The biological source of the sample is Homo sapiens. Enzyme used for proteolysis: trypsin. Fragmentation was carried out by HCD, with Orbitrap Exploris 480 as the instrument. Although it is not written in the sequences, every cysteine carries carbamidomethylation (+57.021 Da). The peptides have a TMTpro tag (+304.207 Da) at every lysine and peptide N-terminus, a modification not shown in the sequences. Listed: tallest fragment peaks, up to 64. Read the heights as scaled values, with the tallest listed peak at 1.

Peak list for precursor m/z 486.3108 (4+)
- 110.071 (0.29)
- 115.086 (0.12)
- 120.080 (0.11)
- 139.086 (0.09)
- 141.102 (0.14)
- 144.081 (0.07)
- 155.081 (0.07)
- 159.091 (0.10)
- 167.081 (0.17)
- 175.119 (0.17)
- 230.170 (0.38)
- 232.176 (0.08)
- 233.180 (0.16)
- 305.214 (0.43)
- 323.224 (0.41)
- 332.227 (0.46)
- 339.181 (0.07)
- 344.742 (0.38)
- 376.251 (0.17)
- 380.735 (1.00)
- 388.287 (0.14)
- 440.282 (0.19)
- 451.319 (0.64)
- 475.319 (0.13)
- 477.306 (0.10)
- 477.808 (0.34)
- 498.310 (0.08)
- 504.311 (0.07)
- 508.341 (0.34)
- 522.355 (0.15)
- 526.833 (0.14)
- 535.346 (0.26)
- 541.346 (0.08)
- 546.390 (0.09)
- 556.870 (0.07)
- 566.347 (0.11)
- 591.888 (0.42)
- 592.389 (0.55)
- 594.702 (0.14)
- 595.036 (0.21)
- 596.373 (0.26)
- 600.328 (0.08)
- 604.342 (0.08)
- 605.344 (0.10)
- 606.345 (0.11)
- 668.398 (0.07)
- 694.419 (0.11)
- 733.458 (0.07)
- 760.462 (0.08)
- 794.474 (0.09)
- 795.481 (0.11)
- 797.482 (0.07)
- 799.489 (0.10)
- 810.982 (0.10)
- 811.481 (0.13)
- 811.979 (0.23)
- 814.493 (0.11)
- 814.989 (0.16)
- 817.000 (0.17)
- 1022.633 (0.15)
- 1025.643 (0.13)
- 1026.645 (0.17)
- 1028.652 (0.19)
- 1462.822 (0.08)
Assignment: ALRDAKLDK (near certain, 98%)
Mods: only the fixed ones
Elemental formula: C68[13C]21H155N17[15N]6O23
Monoisotopic mass: 1941.2193 Da
Precursor mass error: -2.7 ppm
Backbone bonds with an ion: 5 of 8
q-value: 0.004
Order not shown by the fragments: L2-R3, A5-L7
Matched peaks:
451.319  y1
566.347  y2
591.888  y5²⁺
376.251  b1
323.224  b3²⁺
760.462  b4
380.735  b4²⁺
305.214  intact tag
592.389  y5²⁺+i